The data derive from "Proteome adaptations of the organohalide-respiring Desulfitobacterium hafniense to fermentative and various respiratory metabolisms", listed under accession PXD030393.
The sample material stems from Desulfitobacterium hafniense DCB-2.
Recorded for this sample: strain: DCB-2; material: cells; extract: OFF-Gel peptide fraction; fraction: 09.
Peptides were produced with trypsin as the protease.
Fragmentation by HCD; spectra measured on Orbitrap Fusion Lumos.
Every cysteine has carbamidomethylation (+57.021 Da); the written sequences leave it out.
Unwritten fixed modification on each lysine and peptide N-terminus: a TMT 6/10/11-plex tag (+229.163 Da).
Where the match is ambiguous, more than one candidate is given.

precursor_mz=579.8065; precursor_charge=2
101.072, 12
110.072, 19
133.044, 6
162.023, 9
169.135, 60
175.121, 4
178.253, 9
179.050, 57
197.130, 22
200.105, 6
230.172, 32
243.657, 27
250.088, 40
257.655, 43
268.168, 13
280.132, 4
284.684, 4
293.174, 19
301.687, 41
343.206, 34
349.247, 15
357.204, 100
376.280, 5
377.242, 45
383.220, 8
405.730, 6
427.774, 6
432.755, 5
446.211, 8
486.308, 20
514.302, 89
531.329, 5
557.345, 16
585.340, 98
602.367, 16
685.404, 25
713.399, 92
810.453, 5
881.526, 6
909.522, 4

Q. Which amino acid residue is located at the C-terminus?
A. Cysteine, symbol C.

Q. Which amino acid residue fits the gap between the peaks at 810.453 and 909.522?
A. The gap amounts to 99.069; the matching residue is valine (V) at residue mass 99.068.

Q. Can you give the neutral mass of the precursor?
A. Mass (neutral) 1157.598 Da, computed as (m/z − 1.00728) × 2.

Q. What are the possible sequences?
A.
#1 FHAQPVAC, near certain

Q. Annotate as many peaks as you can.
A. 179.050 -> y(1), 250.088 -> y(2), 446.211 -> y(4), 377.242 -> b(1), 514.302 -> b(2), 585.340 -> b(3), 713.399 -> b(4), 357.204 -> b(4)(2+), 810.453 -> b(5), 405.730 -> b(5)(2+), 909.522 -> b(6), 349.247 -> a(1), 486.308 -> a(2), 557.345 -> a(3), 685.404 -> a(4), 881.526 -> a(6), 169.135 -> internal PV-28, 197.130 -> internal PV, 200.105 -> internal AQ, 268.168 -> internal PVA, 101.072 -> Imm-Q, 110.072 -> Imm-H, 133.044 -> Imm-C(cam), 230.172 -> tag ion